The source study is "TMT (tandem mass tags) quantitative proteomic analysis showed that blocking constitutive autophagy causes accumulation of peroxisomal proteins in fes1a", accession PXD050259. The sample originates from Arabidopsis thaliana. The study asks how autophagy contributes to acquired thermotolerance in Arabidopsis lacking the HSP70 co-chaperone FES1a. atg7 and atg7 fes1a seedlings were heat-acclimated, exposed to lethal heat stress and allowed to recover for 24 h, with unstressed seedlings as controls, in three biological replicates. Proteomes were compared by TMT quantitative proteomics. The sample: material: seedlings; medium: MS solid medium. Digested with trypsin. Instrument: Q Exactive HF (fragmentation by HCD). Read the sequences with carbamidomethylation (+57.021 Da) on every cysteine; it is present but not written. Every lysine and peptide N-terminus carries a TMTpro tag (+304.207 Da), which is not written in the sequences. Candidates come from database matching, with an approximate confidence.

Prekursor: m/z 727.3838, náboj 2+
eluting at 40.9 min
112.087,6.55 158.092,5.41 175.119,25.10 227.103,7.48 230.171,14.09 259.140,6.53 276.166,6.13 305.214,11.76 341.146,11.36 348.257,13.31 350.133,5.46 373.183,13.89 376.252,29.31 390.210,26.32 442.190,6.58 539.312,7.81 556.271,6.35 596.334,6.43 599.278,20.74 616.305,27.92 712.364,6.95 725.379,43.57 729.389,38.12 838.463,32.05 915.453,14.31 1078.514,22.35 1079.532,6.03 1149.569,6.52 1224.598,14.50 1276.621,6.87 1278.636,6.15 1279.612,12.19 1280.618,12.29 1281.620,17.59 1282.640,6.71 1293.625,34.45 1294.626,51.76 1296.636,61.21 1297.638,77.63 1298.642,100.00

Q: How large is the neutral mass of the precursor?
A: 1452.753 Da, from (m/z − 1.00728) × 2.

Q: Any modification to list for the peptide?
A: No, none to report.

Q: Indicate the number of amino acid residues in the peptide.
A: 10 residues in total.

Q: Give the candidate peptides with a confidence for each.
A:
- AYGELPENTR (prob. 0.99)

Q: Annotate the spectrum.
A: 175.119 (y1), 276.166 (y2), 390.210 (y3), 616.305 (y5), 729.389 (y6), 915.453 (y8), 1078.514 (y9), 376.252 (b1), 539.312 (b2), 596.334 (b3), 725.379 (b4), 838.463 (b5), 158.092 (y1-17), 259.140 (y2-17), 373.183 (y3-17), 599.278 (y5-17), 712.364 (y6-17), 348.257 (a1), 227.103 (int. PE), 341.146 (int. PEN), 350.133 (int. YGE), 442.190 (int. PENT), 112.087 (immonium R-17), 305.214 (whole tag)

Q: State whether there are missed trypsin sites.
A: No missed sites.

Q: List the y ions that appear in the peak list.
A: y1, y2, y3, y5, y6, y8 and y9.